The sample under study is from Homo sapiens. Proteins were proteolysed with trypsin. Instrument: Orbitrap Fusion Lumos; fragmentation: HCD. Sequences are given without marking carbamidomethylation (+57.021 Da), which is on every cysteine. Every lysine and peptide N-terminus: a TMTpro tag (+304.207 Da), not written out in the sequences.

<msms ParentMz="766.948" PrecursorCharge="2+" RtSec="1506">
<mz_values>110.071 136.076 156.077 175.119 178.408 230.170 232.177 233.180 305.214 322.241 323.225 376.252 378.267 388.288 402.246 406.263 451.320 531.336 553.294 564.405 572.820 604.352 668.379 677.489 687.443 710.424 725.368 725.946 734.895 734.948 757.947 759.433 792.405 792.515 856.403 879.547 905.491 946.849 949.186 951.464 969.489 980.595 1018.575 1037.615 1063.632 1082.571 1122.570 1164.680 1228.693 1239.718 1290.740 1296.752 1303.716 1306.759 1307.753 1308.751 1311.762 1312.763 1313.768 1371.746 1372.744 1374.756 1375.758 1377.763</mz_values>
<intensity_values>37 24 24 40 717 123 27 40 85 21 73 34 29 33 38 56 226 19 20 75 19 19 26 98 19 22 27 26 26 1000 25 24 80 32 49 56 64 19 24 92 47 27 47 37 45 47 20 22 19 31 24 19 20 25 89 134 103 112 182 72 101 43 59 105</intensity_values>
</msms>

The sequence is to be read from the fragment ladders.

Precursor neutral mass is 1531.881 Da (m/z 766.948, charge state 2+).

In the y series, reading runs from the C-terminus and begins at water plus a proton (19.018):
y1 451.320: +432.302 = K(+304.21)
y2 564.405: +113.085 = L/I
y3 677.489: +113.084 = L/I
y4 792.515: +115.026 = D
y5 879.547: +87.032 = S
y6 980.595: +101.048 = T
From the last y ion to the whole peptide (MH+): 552.29 = a mass that would fit M(+15.99) + T, after taking off the terminal +304.21

In the b series, reading runs from the N-terminus and begins at a proton (1.007):
b1 406.263: +405.256 = T with the terminal +304.21
b2 553.294: +147.031 = M(+15.99)
b(n) 856.403: +303.109 = a gap (residues unknown)
b(n) 969.489: +113.086 = L/I
b(n) 1082.571: +113.082 = L/I
Delta (MH+ - H2O - last b): 432.31 = K(+304.21)

The peptide assignment is TM[Oxidation]TSDILK, for which the calculated mass is 1531.878 Da. Telling L from I takes more than these masses.

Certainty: firm, 99%
Fragment ions: 305.214 intact tag, 378.267 a1+, 406.263 b1+, 451.320 y1+, 553.294 b2+, 564.405 y2+, 677.489 y3+, 734.948 precursor-CH4SO++, 757.947 precursor-H2O++, 792.405 b5-CH4SO+, 792.515 y4+, 856.403 b5+, 879.547 y5+, 905.491 b6-CH4SO+, 969.489 b6+, 980.595 y6+, 1018.575 b7-CH4SO+, 1063.632 y7-CH4SO+, 1082.571 b7+